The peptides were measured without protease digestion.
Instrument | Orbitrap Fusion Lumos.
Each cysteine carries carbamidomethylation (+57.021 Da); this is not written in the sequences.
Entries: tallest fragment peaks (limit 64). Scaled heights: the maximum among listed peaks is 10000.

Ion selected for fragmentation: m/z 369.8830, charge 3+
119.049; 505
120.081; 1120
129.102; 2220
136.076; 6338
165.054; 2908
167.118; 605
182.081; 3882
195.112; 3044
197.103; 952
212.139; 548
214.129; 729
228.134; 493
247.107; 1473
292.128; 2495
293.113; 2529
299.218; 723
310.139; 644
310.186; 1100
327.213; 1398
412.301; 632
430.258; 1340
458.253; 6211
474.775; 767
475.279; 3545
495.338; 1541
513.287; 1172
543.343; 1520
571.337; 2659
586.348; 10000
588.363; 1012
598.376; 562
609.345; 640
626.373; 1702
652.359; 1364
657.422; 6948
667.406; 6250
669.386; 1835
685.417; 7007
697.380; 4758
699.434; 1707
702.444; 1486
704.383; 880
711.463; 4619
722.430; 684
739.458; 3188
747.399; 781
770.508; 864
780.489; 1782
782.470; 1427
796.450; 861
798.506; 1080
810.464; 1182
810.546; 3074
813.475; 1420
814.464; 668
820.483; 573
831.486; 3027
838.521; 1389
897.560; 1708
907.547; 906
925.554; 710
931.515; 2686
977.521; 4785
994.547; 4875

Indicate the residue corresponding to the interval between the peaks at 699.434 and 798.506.
Observed difference: 99.072. Matching residue: valine (V). Residue mass: 99.068.

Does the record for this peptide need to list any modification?
None to report.

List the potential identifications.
{"LGRLMKVQY": "99%"}

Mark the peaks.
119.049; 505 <none>
120.081; 1120 <none>
129.102; 2220 <none>
136.076; 6338 <Y immonium>
165.054; 2908 <none>
167.118; 605 <none>
182.081; 3882 <y1>
195.112; 3044 <none>
197.103; 952 <none>
212.139; 548 <b4-NH3 2+>
214.129; 729 <none>
228.134; 493 <none>
247.107; 1473 <none>
292.128; 2495 <y2-H2O>
293.113; 2529 <y2-NH3>
299.218; 723 <a3>
310.139; 644 <y2>
310.186; 1100 <b3-NH3>
327.213; 1398 <b3>
412.301; 632 <none>
430.258; 1340 <none>
458.253; 6211 <int GRLM>
474.775; 767 <none>
475.279; 3545 <none>
495.338; 1541 <none>
513.287; 1172 <none>
543.343; 1520 <a5>
571.337; 2659 <b5>
586.348; 10000 <none>
588.363; 1012 <none>
598.376; 562 <none>
609.345; 640 <none>
626.373; 1702 <none>
652.359; 1364 <none>
657.422; 6948 <none>
667.406; 6250 <none>
669.386; 1835 <none>
685.417; 7007 <none>
697.380; 4758 <none>
699.434; 1707 <b6>
702.444; 1486 <none>
704.383; 880 <none>
711.463; 4619 <none>
722.430; 684 <none>
739.458; 3188 <none>
747.399; 781 <none>
770.508; 864 <a7>
780.489; 1782 <b7-H2O>
782.470; 1427 <none>
796.450; 861 <none>
798.506; 1080 <b7>
810.464; 1182 <none>
810.546; 3074 <none>
813.475; 1420 <none>
814.464; 668 <none>
820.483; 573 <none>
831.486; 3027 <none>
838.521; 1389 <none>
897.560; 1708 <none>
907.547; 906 <none>
925.554; 710 <none>
931.515; 2686 <none>
977.521; 4785 <y8-NH3>
994.547; 4875 <y8>

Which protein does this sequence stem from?
Vacuolar protein sorting-associated protein 52 homolog (VPS52, Q8N1B4, Homo sapiens), residues 304 to 312.